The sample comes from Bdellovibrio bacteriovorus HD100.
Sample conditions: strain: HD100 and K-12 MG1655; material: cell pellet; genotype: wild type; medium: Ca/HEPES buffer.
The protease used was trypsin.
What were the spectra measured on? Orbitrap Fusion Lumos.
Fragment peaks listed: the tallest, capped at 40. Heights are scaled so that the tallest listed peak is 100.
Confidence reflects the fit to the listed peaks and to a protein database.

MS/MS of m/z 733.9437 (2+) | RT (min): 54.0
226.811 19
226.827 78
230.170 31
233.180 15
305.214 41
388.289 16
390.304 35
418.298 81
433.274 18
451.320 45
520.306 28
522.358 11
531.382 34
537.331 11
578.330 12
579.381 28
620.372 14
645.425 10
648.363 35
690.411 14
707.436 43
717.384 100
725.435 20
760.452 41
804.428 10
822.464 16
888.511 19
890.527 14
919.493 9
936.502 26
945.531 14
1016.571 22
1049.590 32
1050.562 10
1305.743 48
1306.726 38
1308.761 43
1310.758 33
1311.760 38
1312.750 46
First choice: [+304.2071]-ILNDQGAK[+304.2071] (confident, 99%)
Explained intensity: 44% | Cleavages seen: 7 of 7 | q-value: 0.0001 | Source protein: Activator of Hsp90 ATPase homologue 1/2-like C-terminal domain-containing protein (Bd3635, Q6MHB5) | Protein positions: 34-41 | Species: Bdellovibrio bacteriovorus | Neutral mass: 1465.873 Da | Order taken from the database: none
Peak assignments:
y1 451.320
y2 522.358
y3 579.381
y4 707.436
y5 822.464
y6 936.502
y7 1049.590
b1 418.298
b2 531.382
b3 645.425
b4 760.452
b5 888.511
b6 945.531
b7 1016.571
y4-NH3 690.411
a1 390.304
p-NH3²⁺ 725.435
tag ion 305.214